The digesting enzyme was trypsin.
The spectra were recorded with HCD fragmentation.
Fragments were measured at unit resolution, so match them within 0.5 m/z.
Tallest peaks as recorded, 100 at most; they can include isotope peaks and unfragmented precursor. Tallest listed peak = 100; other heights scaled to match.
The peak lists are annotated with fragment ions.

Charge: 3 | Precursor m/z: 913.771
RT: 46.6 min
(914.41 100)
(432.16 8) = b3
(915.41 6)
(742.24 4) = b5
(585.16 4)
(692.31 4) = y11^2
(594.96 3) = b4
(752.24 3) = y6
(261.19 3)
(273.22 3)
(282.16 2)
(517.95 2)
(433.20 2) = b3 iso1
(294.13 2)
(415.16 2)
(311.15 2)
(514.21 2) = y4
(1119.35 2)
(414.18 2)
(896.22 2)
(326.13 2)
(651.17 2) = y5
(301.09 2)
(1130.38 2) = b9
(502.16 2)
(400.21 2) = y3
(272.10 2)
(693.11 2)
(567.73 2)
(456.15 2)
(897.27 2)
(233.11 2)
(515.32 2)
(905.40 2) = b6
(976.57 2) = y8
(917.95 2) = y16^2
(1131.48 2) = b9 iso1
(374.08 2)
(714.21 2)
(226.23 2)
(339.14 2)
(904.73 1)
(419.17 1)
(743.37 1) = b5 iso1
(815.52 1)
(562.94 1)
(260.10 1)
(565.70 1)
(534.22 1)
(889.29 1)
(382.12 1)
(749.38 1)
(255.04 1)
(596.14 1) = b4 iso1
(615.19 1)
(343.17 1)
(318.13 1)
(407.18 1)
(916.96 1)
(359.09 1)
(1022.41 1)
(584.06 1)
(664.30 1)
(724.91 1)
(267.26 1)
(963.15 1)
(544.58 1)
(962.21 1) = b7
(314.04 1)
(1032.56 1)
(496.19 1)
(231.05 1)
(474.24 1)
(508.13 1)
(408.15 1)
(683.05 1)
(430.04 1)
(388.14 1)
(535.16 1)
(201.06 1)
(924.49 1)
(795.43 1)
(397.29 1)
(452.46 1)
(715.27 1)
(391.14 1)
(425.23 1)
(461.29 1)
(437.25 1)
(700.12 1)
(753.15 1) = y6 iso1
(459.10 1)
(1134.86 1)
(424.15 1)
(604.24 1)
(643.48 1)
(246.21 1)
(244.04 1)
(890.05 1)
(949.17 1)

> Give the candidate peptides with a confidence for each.
MYHYFYGPALIPYFSHTHNPQR (firm, 99%)